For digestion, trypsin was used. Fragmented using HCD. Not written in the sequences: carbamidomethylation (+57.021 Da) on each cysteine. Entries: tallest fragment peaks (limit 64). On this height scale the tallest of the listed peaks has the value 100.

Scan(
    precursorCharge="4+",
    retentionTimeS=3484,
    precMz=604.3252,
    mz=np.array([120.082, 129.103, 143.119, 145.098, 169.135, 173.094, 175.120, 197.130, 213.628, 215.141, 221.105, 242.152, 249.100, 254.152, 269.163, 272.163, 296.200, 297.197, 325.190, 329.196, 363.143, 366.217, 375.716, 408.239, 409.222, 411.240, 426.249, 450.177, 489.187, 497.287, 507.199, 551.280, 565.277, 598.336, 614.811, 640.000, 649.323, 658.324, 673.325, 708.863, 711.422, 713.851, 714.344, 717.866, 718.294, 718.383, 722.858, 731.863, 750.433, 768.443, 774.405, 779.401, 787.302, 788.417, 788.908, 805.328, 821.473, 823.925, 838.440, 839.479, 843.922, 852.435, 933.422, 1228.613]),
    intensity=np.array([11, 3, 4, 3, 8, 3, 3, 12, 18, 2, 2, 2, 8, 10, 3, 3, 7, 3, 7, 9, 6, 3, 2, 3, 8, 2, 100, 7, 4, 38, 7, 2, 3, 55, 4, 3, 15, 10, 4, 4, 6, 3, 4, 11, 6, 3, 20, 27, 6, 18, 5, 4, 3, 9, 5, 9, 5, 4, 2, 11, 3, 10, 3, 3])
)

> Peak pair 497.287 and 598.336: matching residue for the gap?
The two peaks differ by 101.049; this matches threonine (T), residue mass 101.048.

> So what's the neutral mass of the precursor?
Neutral mass = 4 × (m/z − 1.00728) = 2413.272 Da.

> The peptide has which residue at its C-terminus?
Arginine, i.e. R.

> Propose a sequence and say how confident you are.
{"[Gln->pyro-Glu]-QHNSGPNSKPVVSFIAGLTAPPGR": 0.99}

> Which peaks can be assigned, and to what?
175.120 is y1 +R, 329.196 is y3 +PG, 426.249 is y4 +P, 213.628 is y4 2+, 497.287 is y5 +A, 598.336 is y6 +T, 711.422 is y7 +L, 768.443 is y8 +G, 839.479 is y9 +A, 249.100 is b2 +[Gln->pyro-Glu]-QH, 363.143 is b3 +N, 450.177 is b4 +S, 507.199 is b5 +G, 718.294 is b7 +PN, 805.328 is b8 +S, 933.422 is b9 +K, 565.277 is b11 2+ +PV, 1228.613 is b12 +V, 614.811 is b12 2+, 658.324 is b13 2+ +S, 731.863 is b14 2+ +F, 823.925 is b16 2+ +IA, 852.435 is b17 2+ +G, 640.000 is b19 3+ +LT, 408.239 is y4-H2O, 409.222 is y4-NH3, 750.433 is y8-H2O, 375.716 is y8-H2O 2+, 821.473 is y9-H2O, 411.240 is y9-H2O 2+, 489.187 is b5-H2O, 649.323 is b13-H2O 2+, 722.858 is b14-H2O 2+, 779.401 is b15-H2O 2+, 843.922 is b17-NH3 2+, 221.105 is a2, 145.098 is int. TA-CO, 169.135 is int. PV-CO, 173.094 is int. TA, 197.130 is int. PV, 215.141 is int. LT, 242.152 is int. IAG, 254.152 is int. GLT-H2O, 272.163 is int. GLT, 296.200 is int. PVV, 120.082 is imm. F

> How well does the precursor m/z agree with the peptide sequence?
Computed m/z 604.3198, giving +8.9 ppm error.

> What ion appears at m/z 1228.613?
m/z 1228.613 is labelled b12, which refers to the first 12 residues (QHNSGPNSKPVV), charge 1+.

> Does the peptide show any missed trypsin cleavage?
Missed sites: 0.